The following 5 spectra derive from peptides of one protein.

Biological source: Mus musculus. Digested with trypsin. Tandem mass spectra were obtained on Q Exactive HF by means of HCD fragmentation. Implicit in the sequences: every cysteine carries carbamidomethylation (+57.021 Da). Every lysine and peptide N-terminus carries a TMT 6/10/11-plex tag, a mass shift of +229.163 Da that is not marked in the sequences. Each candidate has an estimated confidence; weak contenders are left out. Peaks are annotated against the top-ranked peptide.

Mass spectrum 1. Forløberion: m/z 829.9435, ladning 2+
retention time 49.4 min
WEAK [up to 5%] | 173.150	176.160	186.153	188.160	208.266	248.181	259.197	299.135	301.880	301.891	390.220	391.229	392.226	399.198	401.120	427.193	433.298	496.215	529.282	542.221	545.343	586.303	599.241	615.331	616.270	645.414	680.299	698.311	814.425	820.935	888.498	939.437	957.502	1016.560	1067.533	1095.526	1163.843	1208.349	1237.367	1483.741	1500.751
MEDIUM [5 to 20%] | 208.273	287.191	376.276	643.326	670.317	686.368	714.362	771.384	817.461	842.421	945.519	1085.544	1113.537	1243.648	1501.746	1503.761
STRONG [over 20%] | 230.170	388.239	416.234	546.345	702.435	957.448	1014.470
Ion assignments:
546.345: y3
416.234: b2
957.448: b9
230.170: intact tag
702.435: y5
388.239: a2
1014.470: b10
1085.544: a11
1113.537: b11
376.276: y1
1243.648: y12
287.191: b1
771.384: b7
842.421: b8
714.362: b6
643.326: b5
686.368: a6
945.519: y8
817.461: y6
645.414: y4
586.303: b4
433.298: y2
427.193: internal P(ox)GGAGA
814.425: a8
299.135: internal P(ox)GGA
529.282: b3
615.331: a5
888.498: y7
259.197: a1
939.437: b9-H2O
1016.560: y9
820.935: parent-H2O++
1095.526: b11-H2O
Ranking:
1. GEP(ox)GGAGADGVP(ox)GK (prob. 0.90)

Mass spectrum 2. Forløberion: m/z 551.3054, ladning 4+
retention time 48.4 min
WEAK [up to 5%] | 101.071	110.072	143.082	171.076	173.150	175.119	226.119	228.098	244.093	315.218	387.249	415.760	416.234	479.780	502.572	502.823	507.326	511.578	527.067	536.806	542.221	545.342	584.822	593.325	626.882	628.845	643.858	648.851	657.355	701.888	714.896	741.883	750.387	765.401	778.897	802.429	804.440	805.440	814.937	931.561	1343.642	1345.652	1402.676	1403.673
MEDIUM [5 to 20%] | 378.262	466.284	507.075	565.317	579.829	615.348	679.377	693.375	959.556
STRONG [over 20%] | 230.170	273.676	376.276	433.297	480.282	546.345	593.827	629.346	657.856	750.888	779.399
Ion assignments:
546.345: y3
273.676: y3++
657.856: b10++
433.297: y2
750.888: b12++
593.827: b8++
779.399: b13++
480.282: b5++
230.170: intact tag
376.276: y1
629.346: b9++
693.375: b11++
959.556: b5
565.317: b7++
143.082: internal P(ox)G-CO
244.093: internal GAD
584.822: b8-H2O++
171.076: internal P(ox)G
931.561: a5
415.760: b4++
416.234: b2
387.249: b3++
648.851: b10-H2O++
536.806: b6++
228.098: internal P(ox)GG
741.883: b12-H2O++
Ranking:
1. GEKGEP(ox)GGAGADGVP(ox)GK (prob. 0.90)

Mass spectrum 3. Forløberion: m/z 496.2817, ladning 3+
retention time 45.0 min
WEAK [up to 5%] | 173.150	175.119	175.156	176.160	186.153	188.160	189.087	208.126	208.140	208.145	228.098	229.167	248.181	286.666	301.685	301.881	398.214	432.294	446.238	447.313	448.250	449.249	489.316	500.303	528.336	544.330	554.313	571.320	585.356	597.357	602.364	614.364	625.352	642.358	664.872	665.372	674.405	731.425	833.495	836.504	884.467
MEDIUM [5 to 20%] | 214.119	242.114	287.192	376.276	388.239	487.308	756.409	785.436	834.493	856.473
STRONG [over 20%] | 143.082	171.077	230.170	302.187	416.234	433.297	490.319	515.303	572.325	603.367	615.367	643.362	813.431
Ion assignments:
603.367: y4
572.325: b4
643.362: b5
490.319: y3
171.077: internal P(ox)G
302.187: y4++
615.367: a5
143.082: internal P(ox)G-CO
416.234: b2
813.431: b7
230.170: intact tag
433.297: y2
515.303: b3
242.114: internal GAP(ox)
376.276: y1
388.239: a2
487.308: a3
856.473: a8
785.436: a7
756.409: b6
287.192: b1
884.467: b8
544.330: a4
731.425: y6
625.352: b5-H2O
674.405: y5
554.313: b4-H2O
228.098: internal P(ox)GG
585.356: y4-H2O
Ranking:
1. GEVGAP(ox)GAP(ox)GGK (prob. 0.90)

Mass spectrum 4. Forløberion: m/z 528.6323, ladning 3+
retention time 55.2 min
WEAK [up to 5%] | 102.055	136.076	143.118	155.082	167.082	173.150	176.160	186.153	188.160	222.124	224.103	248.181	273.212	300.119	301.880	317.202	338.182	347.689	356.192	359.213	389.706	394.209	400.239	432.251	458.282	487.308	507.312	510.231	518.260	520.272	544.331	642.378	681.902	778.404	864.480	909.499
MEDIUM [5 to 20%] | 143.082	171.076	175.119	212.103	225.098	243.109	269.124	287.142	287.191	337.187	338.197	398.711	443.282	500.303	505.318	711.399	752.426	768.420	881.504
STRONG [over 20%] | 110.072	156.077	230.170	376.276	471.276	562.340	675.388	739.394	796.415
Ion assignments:
675.388: y4
796.415: b7
230.170: intact tag
562.340: y3
376.276: y1
739.394: b6
471.276: b3
505.318: y2
338.197: y4++
768.420: a7
212.103: internal PN
443.282: a3
171.076: internal P(ox)G
143.082: internal P(ox)G-CO
269.124: internal GPN
881.504: a8
287.191: b1
711.399: a6
778.404: b7-H2O
300.119: internal P(ox)GE
400.239: b2
487.308: y2-H2O
155.082: internal GP
909.499: b8
102.055: imm(E)
544.331: y3-H2O
510.231: internal P(ox)AGPNG
Ranking:
1. GP(ox)AGPNGIP(ox)GEK (prob. 0.90)

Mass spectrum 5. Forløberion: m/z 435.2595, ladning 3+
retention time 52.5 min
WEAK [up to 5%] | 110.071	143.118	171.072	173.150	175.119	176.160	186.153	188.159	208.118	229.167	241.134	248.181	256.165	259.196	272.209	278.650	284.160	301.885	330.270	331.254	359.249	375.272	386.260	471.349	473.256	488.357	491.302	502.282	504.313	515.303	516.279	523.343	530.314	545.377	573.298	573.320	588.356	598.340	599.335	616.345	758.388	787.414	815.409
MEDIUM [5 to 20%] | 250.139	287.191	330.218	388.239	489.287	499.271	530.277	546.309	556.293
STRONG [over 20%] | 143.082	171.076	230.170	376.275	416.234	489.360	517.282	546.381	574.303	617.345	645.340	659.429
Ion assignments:
574.303: b4
376.275: y1
546.381: y3
617.345: a5
171.076: internal P(ox)G
489.360: y2
230.170: intact tag
143.082: internal P(ox)G-CO
645.340: b5
517.282: b3
659.429: y4
416.234: b2
330.218: y4++
546.309: a4
388.239: a2
489.287: a3
287.191: b1
499.271: b3-H2O
556.293: b4-H2O
815.409: b7
359.249: y1-NH3
284.160: internal P(ox)GL
787.414: a7
758.388: b6
259.196: a1
471.349: y2-H2O
Ranking:
1. GETGAP(ox)GLK (prob. 0.90)

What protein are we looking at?
Collagen alpha-1(III) chain (Col3a1, P08121).

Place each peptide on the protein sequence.
GETGAPGLK (275-283), GPAGPNGIPGEK (491-502), GEVGAPGAPGGK (662-673), GEKGEPGGAGADGVPGK (740-756), GEPGGAGADGVPGK (743-756).

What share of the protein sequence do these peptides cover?
They account for 50 of the protein's 1464 residues (3%).